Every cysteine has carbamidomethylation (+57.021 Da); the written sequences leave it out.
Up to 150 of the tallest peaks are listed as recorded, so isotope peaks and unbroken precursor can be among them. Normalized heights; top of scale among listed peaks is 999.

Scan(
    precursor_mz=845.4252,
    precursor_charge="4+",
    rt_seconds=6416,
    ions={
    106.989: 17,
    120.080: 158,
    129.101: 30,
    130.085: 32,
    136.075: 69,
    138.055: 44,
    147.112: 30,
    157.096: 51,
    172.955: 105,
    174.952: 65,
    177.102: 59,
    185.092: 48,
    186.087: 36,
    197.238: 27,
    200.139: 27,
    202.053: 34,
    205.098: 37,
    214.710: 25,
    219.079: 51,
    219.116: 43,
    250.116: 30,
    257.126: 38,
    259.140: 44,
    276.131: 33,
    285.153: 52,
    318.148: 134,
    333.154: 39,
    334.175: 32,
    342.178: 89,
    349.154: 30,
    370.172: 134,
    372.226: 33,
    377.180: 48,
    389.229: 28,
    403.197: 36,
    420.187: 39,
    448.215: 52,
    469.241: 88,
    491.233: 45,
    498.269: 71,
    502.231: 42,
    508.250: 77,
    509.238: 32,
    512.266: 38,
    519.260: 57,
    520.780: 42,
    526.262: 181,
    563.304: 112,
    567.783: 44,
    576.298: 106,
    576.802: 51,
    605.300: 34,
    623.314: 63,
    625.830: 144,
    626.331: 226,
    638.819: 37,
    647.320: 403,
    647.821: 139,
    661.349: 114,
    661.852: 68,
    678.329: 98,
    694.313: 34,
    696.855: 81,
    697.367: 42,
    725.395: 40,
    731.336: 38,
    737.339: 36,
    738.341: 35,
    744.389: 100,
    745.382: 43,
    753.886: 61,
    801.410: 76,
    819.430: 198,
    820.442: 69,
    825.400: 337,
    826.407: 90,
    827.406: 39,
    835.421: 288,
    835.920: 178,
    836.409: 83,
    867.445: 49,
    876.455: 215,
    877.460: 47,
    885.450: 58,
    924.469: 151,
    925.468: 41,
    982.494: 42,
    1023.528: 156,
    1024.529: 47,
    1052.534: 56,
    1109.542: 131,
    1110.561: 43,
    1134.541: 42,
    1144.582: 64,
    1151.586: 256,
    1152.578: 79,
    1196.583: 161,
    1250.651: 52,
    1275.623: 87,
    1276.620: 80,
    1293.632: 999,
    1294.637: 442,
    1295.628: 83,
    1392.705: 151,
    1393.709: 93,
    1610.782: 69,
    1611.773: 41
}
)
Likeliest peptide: VGQGPSPPVGFQVAANYVAM[Oxidation]VPSGQVFDSSLEK (secure, 99%)
Molecular formula: C151H232N38O48S
Precursor mass error: +3.4 ppm
Matched intensity: 67%
Backbone bonds with an ion: 21 of 32
From protein: peptidylprolyl isomerase (KIW84_075613, A0A9D4VVT5)
Residues: 124-156
Precursor neutral mass: 3377.672 Da
What each peak is:
mz,ion
120.080,imm. F
129.101,a2
130.085,y1-NH3
136.075,imm. Y
147.112,y1
157.096,b2
177.102,int. GF-CO
185.092,int. PS
186.087,int. GQ
205.098,int. GF
219.079,int. AM[Oxidation]
257.126,int. AAN
285.153,b3
318.148,int. VAM[Oxidation]
333.154,int. GFQ
334.175,int. YVA
342.178,b4
349.154,int. ANY
370.172,int. QGPS
377.180,int. NYV
420.187,int. AANY
469.241,int. PSGQV
498.269,a6
508.250,b6-H2O
509.238,b6-NH3
526.262,b6
563.304,y5
605.300,b7-H2O
623.314,b7
626.331,int. PPVGFQ
647.320,y12^2
647.821,y12^2 iso1
678.329,y6
696.855,y13^2
819.430,b9
825.400,y7
826.407,y7 iso1
827.406,y7 iso2
876.455,b10
877.460,b10 iso1
924.469,y8
925.468,y8 iso1
1023.528,b11
1024.529,b11 iso1
1052.534,y9
1109.542,y10
1151.586,b12
1196.583,y11
1250.651,b13
1275.623,y12-H2O
1276.620,y12-H2O iso1
1293.632,y12
1294.637,y12 iso1
1610.782,y15
1611.773,y15 iso1

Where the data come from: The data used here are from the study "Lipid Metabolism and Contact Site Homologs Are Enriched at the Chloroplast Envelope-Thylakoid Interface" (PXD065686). The sample was obtained from Lathyrus oleraceus. Sample details: material: chloroplast membrane fraction; extract: sucrose gradient membrane fraction, in-gel tryptic digest. Proteolytic enzyme: trypsin. Tandem mass spectra were obtained on Orbitrap Eclipse.